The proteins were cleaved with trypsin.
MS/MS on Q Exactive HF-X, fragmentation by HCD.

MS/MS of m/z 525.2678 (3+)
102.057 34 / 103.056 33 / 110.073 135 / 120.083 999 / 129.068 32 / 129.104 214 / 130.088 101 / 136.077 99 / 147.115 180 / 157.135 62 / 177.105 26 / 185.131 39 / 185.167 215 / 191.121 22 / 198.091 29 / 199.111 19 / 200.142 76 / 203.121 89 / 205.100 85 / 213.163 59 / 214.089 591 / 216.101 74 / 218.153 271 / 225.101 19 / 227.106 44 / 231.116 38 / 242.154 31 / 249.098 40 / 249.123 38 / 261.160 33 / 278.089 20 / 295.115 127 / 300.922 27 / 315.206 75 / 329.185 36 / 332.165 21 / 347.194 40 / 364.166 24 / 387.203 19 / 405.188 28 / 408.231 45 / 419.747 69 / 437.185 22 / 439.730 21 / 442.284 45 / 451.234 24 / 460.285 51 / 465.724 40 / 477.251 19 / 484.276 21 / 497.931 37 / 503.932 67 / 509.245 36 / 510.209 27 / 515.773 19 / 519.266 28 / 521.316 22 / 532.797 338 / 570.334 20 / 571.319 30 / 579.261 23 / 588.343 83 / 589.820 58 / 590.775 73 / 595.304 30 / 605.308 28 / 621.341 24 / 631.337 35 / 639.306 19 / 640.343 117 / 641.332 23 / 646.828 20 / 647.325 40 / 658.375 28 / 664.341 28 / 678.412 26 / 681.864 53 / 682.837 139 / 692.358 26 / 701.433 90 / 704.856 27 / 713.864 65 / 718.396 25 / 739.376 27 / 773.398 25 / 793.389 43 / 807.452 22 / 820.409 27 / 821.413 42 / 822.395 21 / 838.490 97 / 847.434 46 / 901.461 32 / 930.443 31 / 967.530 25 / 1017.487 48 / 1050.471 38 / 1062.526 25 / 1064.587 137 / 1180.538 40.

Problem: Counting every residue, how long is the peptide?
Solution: 13 amino acid residues.

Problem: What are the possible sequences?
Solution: FM[Oxidation]TNPEHIQIEAK (prob. 0.99)

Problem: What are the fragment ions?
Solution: immonium E (102.057), immonium H (110.073), immonium F (120.083), y1-H2O (129.104), y1-NH3 (130.088), y1 (147.115), int. TN-H2O (198.091), int. PE-CO (199.111), y2-H2O (200.142), int. TN (216.101), y2 (218.153), int. PE (227.106), b2-CH4SO (231.116), int. IQ (242.154), b2 (295.115), y3-H2O (329.185), b3-CH4SO (332.165), y3 (347.194), int. PEH (364.166), y7^2+ (419.747), b7^2+ (437.185), y4 (460.285), int. PEHI (477.251), parent-CH4SO^3+ (503.932), b4 (510.209), parent-H2O^3+ (519.266), y9^2+ (532.797), y5-H2O (570.334), y5-NH3 (571.319), y5 (588.343), y10^2+ (589.820), int. PEHIQ (605.308), y11-H2O^2+ (631.337), y11^2+ (640.343), y12-CH4SO^2+ (681.864), y6 (701.433), y12-H2O^2+ (704.856), y12^2+ (713.864), int. PEHIQI (718.396), y7 (838.490), y8 (967.530), y9 (1064.587)